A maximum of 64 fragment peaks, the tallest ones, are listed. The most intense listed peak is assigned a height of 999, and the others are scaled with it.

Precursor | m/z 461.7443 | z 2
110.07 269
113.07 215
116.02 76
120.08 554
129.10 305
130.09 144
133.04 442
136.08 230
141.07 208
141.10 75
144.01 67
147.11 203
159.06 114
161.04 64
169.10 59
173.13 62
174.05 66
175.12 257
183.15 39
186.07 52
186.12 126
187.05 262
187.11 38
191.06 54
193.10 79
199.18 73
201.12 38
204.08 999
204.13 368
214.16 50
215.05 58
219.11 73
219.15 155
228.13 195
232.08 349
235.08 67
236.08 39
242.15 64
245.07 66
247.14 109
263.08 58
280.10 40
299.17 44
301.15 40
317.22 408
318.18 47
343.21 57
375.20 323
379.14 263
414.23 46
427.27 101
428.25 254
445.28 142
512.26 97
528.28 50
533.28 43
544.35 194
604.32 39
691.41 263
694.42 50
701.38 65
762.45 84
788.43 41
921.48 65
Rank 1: C[Carbamidomethyl]AFVQLGK - 99%
Mods: carbamidomethylation on C1
Elemental formula: C41H67N11O11S
Error: -0.2 ppm
Explained intensity: 66%
Bond coverage: 7 of 7
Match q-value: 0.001
Observed mass: 921.474 Da
Residues the ladder does not order: none
Peak labels: 147.11 [y1], 204.13 [y2], 317.22 [y3], 445.28 [y4], 544.35 [y5], 691.41 [y6], 762.45 [y7], 232.08 [b2], 379.14 [b3], 129.10 [y1-H2O], 130.09 [y1-NH3], 186.12 [y2-H2O], 187.11 [y2-NH3], 427.27 [y4-H2O], 428.25 [y4-NH3], 133.04 [a1], 204.08 [a2], 214.16 [QL-CO internal], 219.11 [AF internal], 219.15 [FV-CO internal], 228.13 [VQ internal], 242.15 [QL internal], 247.14 [FV internal], 299.17 [QLG internal], 318.18 [AFV internal], 375.20 [FVQ internal], 120.08 [imm. F]

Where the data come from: Species listed for the study: Spodoptera frugiperda and Trichoplusia ni. Conditions of this sample: strain: Sf21; material: cells; extract: tryptic peptides, high pH reversed-phase prefractionated; method: MaxQuant Andromeda peak list, HCD FTMS. Proteins were cut into peptides with trypsin. Fragment m/z values are singly charged equivalents where a charge could be assigned, and as recorded otherwise.